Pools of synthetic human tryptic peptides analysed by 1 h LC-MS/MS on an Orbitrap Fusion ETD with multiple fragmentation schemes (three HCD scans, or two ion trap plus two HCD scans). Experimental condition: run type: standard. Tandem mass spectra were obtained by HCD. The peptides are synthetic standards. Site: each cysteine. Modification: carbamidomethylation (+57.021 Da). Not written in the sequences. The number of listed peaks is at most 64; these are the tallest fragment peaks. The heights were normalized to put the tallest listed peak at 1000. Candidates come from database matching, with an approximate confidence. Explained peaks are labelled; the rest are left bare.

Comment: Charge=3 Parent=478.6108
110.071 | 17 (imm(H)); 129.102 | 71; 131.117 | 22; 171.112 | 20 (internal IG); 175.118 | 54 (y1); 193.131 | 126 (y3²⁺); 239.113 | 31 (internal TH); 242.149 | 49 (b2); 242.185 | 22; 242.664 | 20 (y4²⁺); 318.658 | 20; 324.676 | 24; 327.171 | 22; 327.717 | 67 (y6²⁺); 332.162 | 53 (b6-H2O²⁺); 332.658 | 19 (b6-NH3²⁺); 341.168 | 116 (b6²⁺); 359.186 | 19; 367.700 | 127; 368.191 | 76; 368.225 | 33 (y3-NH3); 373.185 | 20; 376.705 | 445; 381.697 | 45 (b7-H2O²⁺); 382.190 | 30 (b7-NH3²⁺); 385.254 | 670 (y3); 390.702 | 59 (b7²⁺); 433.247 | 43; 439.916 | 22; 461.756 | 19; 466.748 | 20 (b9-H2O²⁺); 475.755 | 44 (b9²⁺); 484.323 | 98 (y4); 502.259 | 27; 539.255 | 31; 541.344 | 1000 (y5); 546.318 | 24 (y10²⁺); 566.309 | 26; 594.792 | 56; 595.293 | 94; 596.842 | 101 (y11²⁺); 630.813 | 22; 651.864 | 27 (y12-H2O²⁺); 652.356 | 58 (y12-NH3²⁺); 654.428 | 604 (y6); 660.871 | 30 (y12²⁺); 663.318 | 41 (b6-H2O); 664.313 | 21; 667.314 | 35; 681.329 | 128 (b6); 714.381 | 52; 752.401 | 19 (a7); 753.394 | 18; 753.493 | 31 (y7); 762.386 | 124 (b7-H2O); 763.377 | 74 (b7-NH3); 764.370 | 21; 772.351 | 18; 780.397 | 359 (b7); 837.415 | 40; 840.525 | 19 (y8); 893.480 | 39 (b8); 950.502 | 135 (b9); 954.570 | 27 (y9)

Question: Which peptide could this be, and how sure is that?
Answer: LQTHNSVIGVPIR
Conf.: 99%

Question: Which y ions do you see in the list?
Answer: y1, y3, y4, y5, y6, y7, y8, y9, y10, y11 and y12.

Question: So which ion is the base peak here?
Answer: m/z 541.344 corresponds to y5, i.e. the last 5 residues (GVPIR), charge 1+.

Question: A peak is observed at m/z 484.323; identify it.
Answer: m/z 484.323 is labelled y4, which refers to the last 4 residues (VPIR), charge 1+.